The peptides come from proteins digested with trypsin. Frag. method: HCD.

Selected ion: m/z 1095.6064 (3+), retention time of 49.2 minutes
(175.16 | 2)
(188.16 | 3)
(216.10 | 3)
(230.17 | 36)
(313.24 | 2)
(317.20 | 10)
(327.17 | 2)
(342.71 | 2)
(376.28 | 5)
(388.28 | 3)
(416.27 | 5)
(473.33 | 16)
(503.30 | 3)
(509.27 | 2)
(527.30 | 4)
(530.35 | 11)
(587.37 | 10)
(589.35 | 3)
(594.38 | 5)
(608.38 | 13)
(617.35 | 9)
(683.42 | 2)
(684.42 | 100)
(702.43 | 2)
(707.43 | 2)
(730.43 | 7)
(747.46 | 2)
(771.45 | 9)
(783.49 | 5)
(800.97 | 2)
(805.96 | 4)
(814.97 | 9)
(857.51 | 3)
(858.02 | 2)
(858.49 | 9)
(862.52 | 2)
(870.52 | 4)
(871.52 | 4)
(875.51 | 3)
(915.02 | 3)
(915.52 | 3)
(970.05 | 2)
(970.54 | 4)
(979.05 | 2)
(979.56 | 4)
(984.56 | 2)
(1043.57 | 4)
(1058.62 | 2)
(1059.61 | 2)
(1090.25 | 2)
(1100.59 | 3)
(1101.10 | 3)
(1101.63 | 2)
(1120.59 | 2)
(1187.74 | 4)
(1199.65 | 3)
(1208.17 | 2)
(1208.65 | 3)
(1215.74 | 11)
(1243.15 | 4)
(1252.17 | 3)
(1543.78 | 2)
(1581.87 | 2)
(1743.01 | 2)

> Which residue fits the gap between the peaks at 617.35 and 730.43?
They sit 113.08 apart, and that matches leucine or isoleucine (L/I) (residue mass 113.08).

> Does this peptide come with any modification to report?
Yes. Modification(s): a TMT 6/10/11-plex tag on the N-terminus, a TMT 6/10/11-plex tag on K7 and a TMT 6/10/11-plex tag on K25.

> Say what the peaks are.
376.28 -> y1, 473.33 -> y2, 530.35 -> y3, 587.37 -> y4, 684.42 -> y5, 342.71 -> y5²⁺, 783.49 -> y6, 870.52 -> y7, 984.56 -> y8, 1199.65 -> y10, 1543.78 -> y13, 317.20 -> b1, 416.27 -> b2, 503.30 -> b3, 617.35 -> b4, 730.43 -> b5, 858.49 -> b6, 1215.74 -> b7, 608.38 -> b7²⁺, 707.43 -> b9²⁺, 771.45 -> b10²⁺, 814.97 -> b11²⁺, 871.52 -> b12²⁺, 915.02 -> b13²⁺, 979.05 -> b14²⁺, 1043.57 -> b15²⁺, 1100.59 -> b16²⁺, 805.96 -> b11-H2O²⁺, 862.52 -> b12-H2O²⁺, 970.05 -> b14-H2O²⁺, 970.54 -> b14-NH3²⁺, 1243.15 -> b19-NH3²⁺, 388.28 -> a2, 589.35 -> a4, 702.43 -> a5, 216.10 -> int(QS), 327.17 -> int(PTQ), 230.17 -> whole tag, 915.52 -> b13²⁺ 13C, 979.56 -> b14²⁺ 13C

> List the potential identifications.
* (tmt)-SVSNLQK(tmt)PTQSISQENTNSVPGGPK(tmt) 0.99

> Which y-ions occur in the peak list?
y1, y2, y3, y4, y5, y6, y7, y8, y10 and y13.

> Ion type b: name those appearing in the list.
b1, b2, b3, b4, b5, b6, b7, b9, b10, b11, b12, b13, b14, b15 and b16.